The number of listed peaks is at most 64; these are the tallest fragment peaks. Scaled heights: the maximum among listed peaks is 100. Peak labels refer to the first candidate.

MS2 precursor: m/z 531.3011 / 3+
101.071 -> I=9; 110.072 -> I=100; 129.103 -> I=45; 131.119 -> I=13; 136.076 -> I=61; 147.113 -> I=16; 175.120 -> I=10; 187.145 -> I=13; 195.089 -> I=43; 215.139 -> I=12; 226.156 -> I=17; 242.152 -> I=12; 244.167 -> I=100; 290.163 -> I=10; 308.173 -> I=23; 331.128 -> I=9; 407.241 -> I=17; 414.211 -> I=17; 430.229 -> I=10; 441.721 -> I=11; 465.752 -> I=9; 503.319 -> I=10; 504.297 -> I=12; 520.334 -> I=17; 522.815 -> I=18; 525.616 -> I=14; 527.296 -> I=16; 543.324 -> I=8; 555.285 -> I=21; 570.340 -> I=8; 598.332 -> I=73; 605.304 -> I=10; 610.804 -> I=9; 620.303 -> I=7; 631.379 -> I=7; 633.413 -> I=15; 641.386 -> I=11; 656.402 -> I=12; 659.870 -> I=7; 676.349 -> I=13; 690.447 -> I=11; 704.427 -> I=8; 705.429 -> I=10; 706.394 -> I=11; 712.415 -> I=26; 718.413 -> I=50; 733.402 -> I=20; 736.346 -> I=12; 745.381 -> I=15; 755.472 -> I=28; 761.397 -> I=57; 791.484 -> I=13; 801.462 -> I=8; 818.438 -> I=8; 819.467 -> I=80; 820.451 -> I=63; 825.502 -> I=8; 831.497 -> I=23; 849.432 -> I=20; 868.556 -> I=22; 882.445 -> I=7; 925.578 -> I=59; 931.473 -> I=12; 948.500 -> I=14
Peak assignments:
| m/z | ion |
|---|---|
| 147.113 | y(1)+ +K |
| 503.319 | y(4)+ +DLK |
| 631.379 | y(5)+ +Q |
| 718.413 | y(6)+ +S |
| 831.497 | y(7)+ +L |
| 414.211 | b(3)+ +RQE |
| 527.296 | b(4)+ +L |
| 598.332 | b(5)+ +A |
| 761.397 | b(6)+ +Y |
| 129.103 | y(1)-H2O+ |
| 570.340 | a(5)+ |
| 733.402 | a(6)+ |
| 331.128 | internal SQD |
| 101.071 | immonium Q |
| 136.076 | immonium Y |
Shortlist: {"RQELAYLSQDLKK": 0.99}
Monoisotopic mass: 1590.8730 Da
Precursor error: +5.3 ppm
Cleavages seen: 8 of 12
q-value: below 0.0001
Protein's organism: Acididesulfobacillus acetoxydans
Neutral mass: 1590.881 Da
Residues the ladder does not order: R1-E3, D10-K12
Probably mixed in: HGIVLLGEPK (2+), giving b(2)+ 195.089, y(2)+ 244.167, b(3)+ 308.173, b(4)+ 407.241, y(4)+ 430.229, b(6)+ 633.413, y(6)+ 656.402, y(7)+ 755.472, y(8)+ 868.556, y(9)+ 925.578

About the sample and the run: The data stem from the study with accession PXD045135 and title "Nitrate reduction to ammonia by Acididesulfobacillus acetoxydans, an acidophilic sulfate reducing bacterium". The sample originates from Acididesulfobacillus acetoxydans. Conditions of this sample: strain: DSM 29876; material: cells; medium: anoxic basal medium with glycerol and yeast extract; time: mid-exponential phase; treatment: nitrate as electron acceptor (20 mM nitrate). enzyme=trypsin. Measured on Orbitrap Exploris 480 (HCD).